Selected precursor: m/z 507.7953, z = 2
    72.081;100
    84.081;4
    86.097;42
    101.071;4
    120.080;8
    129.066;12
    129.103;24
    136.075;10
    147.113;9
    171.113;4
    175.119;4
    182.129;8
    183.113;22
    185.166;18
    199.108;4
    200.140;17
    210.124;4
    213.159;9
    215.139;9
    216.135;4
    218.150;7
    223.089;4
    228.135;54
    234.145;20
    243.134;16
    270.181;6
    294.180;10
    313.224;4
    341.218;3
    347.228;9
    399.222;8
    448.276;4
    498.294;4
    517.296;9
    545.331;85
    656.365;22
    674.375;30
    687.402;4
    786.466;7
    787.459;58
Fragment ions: 147.113 y(1); 234.145 y(2); 347.228 y(3); 448.276 y(4); 545.331 y(5); 674.375 y(6); 787.459 y(7); 129.066 b(2); 228.135 b(3); 341.218 b(4); 129.103 y(1)-18; 216.135 y(2)-18; 656.365 y(6)-18; 210.124 b(3)-18; 101.071 a(2); 200.140 a(3); 313.224 a(4); 171.113 int PT-28; 185.166 int VL-28; 199.108 int PT; 213.159 int VL; 215.139 int TI; 243.134 int LE; 270.181 int GVL; 399.222 int GVLE; 72.081 imm V; 84.081 imm K-17; 86.097 imm L/I
Candidates, best first:
1) AGVLEPTISK, firm, 99%
Precursor error: +0.3 ppm | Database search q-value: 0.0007 | Source protein: T-complex protein 1 subunit alpha (BJF96_g3606, A0A2J8D5K4) | Residues: 521-530 | Organism: Verticillium dahliae | Precursor neutral mass: 1013.576 Da | Order not fixed by the main ion series: A1-G2

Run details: The sample comes from Verticillium dahliae JR2. Mycelia grown 2 days in simulated xylem medium in light; GFP-trap pull-down; chloroform-methanol extraction; trypsin digestion with RapiGest; StageTip cleanup; LC-MS/MS on Q Exactive HF (HCD); MaxQuant/Perseus label-free analysis. Conditions of this sample: strain: JR2; material: mycelium; medium: simulated xylem medium; time: 2 days; extract: GFP pull-down eluate. Protease for the digest: trypsin. MS instrument: Q Exactive HF. Note that fragments of known charge are reported as if singly charged.